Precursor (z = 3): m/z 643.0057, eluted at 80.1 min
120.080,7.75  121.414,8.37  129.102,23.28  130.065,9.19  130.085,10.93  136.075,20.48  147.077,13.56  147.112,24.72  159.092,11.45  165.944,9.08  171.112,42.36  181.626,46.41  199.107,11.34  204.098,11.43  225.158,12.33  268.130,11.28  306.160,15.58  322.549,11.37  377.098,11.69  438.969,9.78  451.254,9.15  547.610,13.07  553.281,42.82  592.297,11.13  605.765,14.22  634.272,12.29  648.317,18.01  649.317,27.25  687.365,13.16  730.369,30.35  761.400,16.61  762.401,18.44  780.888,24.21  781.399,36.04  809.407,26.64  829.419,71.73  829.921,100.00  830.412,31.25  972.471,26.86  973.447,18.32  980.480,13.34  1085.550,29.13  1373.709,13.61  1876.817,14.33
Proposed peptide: LGVPTSSSLLYKEEFEK (prob. 99%)
Modified residues: none
Formula: C88H139N19O29
Error: -1.7 ppm
Backbone bonds with an ion: 8 of 16
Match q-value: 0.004
Observed mass: 1925.995 Da
Termini: one end was not made by the enzyme
Residues whose order the peaks leave open: L1-G2, S6-L9, K12-E16
Assignments:
120.080,7.75 [immonium F]  121.414,8.37 [?]  129.102,23.28 [y1-H2O]  130.065,9.19 [?]  130.085,10.93 [y1-NH3]  136.075,20.48 [immonium Y]  147.077,13.56 [?]  147.112,24.72 [y1]  159.092,11.45 [?]  165.944,9.08 [?]  171.112,42.36 [b2]  181.626,46.41 [?]  199.107,11.34 [?]  204.098,11.43 [?]  225.158,12.33 [?]  268.130,11.28 [?]  306.160,15.58 [?]  322.549,11.37 [?]  377.098,11.69 [?]  438.969,9.78 [?]  451.254,9.15 [?]  547.610,13.07 [?]  553.281,42.82 [y14 3+]  592.297,11.13 [?]  605.765,14.22 [?]  634.272,12.29 [?]  648.317,18.01 [?]  649.317,27.25 [?]  687.365,13.16 [?]  730.369,30.35 [y12 2+]  761.400,16.61 [?]  762.401,18.44 [?]  780.888,24.21 [y13 2+]  781.399,36.04 [?]  809.407,26.64 [y6]  829.419,71.73 [y14 2+]  829.921,100.00 [y14 2+ isotope]  830.412,31.25 [?]  972.471,26.86 [y7]  973.447,18.32 [?]  980.480,13.34 [?]  1085.550,29.13 [y8]  1373.709,13.61 [?]  1876.817,14.33 [?]

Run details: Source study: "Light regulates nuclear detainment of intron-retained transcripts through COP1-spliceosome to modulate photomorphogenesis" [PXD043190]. Sample species: Arabidopsis thaliana. Recorded for this sample: genotype: DCS2 overexpression (YFP tag); treatment: immunoprecipitation bait DCS2 (YFP tag). Digest: trypsin. How were the spectra acquired? On Orbitrap Fusion, using HCD.